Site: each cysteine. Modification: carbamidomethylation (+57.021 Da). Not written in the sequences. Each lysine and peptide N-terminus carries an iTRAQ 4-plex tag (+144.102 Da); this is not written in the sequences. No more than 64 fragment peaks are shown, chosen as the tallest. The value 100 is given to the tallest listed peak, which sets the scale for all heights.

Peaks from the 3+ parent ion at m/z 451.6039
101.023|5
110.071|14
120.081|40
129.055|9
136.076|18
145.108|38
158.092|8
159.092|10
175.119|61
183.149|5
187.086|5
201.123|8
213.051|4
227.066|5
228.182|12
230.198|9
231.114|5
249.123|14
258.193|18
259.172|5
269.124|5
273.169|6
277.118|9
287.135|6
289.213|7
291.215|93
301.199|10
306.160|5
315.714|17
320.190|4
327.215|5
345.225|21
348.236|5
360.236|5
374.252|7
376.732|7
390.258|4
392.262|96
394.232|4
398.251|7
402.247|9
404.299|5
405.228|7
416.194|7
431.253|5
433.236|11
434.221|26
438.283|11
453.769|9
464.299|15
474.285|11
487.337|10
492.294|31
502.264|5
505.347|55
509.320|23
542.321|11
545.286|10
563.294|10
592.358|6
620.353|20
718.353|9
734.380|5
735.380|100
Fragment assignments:
ion	m/z
y1 +K	291.215
y2 +T	392.262
y3 +L	505.347
b1 +L	258.193
b2 +S	345.225
b3 +F	492.294
b4 +Q	620.353
b5 +D	735.380
y2-H2O	374.252
y3-H2O	487.337
b2-H2O	327.215
b3-H2O	474.285
b5-NH3	718.353
a1	230.198
a3	464.299
a4	592.358
immonium F	120.081
intact tag	145.108
Candidate peptides:
1. LSFQDILTK - 0.99
Mods: only the fixed ones
Formula: C57[13C]6H105N13[15N]2O17
Calculated mass: 1351.7955 Da
Error: -4.1 ppm
Backbone bonds with an ion: 8 of 8
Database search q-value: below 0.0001
Organism: Mus musculus
Precursor neutral mass: 1351.790 Da
Order not shown by the fragments: none

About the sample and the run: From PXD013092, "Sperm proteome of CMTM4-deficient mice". The sample under study is from Mus musculus. Pooled sperm proteins reduced with DTT, alkylated with iodoacetamide, trypsin digested overnight, iTRAQ labelled; analysed on a Q Exactive. The sample: material: sperm; itraq mix: Cmtm4 knockout and wild type. Cleavage enzyme: trypsin. Instrument | Q Exactive.